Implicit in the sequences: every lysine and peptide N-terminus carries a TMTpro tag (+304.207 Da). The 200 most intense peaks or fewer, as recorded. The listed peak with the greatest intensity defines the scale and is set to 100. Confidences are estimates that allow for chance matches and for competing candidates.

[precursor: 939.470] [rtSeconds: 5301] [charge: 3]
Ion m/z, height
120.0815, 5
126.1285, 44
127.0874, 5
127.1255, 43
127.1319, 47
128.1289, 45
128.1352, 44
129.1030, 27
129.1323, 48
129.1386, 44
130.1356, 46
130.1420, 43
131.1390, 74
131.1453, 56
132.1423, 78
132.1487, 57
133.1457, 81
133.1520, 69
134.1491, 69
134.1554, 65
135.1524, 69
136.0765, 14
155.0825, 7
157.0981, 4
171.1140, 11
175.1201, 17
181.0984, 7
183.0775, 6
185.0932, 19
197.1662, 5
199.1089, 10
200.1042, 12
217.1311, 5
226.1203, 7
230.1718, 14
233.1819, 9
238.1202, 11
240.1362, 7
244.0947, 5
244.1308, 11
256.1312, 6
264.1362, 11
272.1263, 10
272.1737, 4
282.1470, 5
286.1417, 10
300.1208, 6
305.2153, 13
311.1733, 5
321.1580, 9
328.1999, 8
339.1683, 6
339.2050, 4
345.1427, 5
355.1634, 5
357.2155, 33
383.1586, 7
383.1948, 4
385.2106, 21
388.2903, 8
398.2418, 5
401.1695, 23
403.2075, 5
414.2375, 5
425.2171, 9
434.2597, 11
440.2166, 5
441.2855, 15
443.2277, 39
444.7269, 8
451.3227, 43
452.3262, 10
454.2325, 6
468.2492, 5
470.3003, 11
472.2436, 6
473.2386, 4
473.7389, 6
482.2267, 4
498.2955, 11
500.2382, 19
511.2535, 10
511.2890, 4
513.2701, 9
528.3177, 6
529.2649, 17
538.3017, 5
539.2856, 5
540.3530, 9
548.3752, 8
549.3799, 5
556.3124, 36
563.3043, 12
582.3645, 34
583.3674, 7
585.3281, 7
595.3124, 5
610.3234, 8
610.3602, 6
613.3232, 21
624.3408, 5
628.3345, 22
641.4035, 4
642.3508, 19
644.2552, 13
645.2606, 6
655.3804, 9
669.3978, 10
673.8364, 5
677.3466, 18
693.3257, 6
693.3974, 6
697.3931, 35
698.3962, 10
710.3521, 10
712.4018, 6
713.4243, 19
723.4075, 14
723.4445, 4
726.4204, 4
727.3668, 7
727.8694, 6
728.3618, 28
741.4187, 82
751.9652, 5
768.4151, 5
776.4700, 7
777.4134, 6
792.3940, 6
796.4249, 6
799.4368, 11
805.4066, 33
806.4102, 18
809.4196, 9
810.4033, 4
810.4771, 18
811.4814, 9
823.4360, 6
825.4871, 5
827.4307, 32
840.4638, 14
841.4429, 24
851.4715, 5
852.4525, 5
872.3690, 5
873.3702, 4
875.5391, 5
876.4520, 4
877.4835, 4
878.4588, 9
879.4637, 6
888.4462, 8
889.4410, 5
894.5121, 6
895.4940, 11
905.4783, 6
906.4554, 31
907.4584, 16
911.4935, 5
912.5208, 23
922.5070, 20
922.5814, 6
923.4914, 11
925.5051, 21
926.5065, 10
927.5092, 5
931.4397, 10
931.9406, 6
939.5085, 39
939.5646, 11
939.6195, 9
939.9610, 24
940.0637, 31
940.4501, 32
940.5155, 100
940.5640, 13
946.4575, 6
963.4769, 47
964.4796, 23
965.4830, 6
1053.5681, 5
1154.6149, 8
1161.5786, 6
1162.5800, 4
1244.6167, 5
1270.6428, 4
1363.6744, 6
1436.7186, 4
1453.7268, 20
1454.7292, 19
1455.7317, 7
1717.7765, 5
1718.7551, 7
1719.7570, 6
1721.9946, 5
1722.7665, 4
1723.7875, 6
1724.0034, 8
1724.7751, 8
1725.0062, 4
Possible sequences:
1) EENQTGPTTTPSDTQDLDMK 99%
Chemical formula: C104[13C]14H192N26[15N]4O46S; Calculated mass: 2815.3679 Da; Share of listed intensity explained: 52%; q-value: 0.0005; Organism: Mus musculus; Order not fixed by the main ion series: P7-T8, P11-D13
Interpreted peaks:
451.3227 y1 +K
582.3645 y2 +M
697.3931 y3 +D
810.4771 y4 +L
925.5051 y5 +D
1053.5681 y6 +Q
1154.6149 y7 +T
1453.7268 y10 +PSD
727.3668 y10^2
434.2597 b1 +E
563.3043 b2 +E
677.3466 b3 +N
805.4066 b4 +Q
906.4554 b5 +T
963.4769 b6 +G
1161.5786 b8 +PT
1363.6744 b10 +TT
888.4462 b5-H2O
946.4575 b6-NH3
1244.6167 b9-H2O
777.4134 a4
878.4588 a5
238.1202 TGP-H2O internal
256.1312 TGP internal
286.1417 TPS internal
300.1208 PSD internal
345.1427 DTQ internal
401.1695 TPSD internal
644.2552 PSDTQD internal
305.2153 tag ion
126.1285 reporter
127.1255 reporter
127.1319 reporter
128.1289 reporter
128.1352 reporter
129.1323 reporter
129.1386 reporter
130.1356 reporter
130.1420 reporter
131.1390 reporter
131.1453 reporter
132.1423 reporter
132.1487 reporter
133.1457 reporter
133.1520 reporter
134.1491 reporter
134.1554 reporter
135.1524 reporter
452.3262 y1 13C
583.3674 y2 13C
645.2606 PSDTQD internal 13C
698.3962 y3 13C
727.8694 y10^2 13C
806.4102 b4 13C
811.4814 y4 13C
879.4637 a5 13C
907.4584 b5 13C
926.5065 y5 13C
927.5092 y5 13C2
964.4796 b6 13C
965.4830 b6 13C2
1162.5800 b8 13C
1454.7292 y10 13C
1455.7317 y10 13C2

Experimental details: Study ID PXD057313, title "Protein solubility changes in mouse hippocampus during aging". This one is from Mus musculus. Experimental condition: run type: fraction series; material: hippocampus; fraction: 15. Protease for the digest: trypsin. Mass spectrometer: Orbitrap Exploris 480. Fragmentation method: HCD.